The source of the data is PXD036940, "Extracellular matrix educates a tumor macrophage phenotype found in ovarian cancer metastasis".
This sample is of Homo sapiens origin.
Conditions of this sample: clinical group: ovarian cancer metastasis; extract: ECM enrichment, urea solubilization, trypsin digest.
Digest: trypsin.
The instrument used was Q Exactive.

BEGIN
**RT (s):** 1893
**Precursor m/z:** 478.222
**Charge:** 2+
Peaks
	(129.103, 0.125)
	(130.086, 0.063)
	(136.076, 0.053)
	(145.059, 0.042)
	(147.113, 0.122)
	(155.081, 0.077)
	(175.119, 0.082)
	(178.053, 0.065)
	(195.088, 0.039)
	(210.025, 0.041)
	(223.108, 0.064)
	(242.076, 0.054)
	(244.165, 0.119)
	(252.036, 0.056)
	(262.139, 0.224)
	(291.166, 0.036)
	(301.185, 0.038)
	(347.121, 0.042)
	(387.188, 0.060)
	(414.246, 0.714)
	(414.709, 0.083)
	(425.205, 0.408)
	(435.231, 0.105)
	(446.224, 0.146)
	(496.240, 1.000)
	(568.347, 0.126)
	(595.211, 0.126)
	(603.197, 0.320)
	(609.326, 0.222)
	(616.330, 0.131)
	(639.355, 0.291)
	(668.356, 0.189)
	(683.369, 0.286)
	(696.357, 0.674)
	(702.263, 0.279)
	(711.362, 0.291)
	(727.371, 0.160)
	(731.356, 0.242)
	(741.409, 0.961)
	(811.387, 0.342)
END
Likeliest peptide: GSDSIAYDK
Reliability: 99%
Mods: none
Chemical formula: C40H62N10O17
Calculated mass: 954.4294 Da
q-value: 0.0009
Taxon: Homo sapiens
Peak labels: 496.240 = y4, 696.357 = y6, 425.205 = y3, 811.387 = y7, 262.139 = y2, 609.326 = y5, 129.103 = y1-H2O, 147.113 = y1, 130.086 = y1-NH3, 387.188 = internal DSIA, 242.076 = b3-H2O, 136.076 = Imm-Y, 145.059 = b2, 347.121 = b4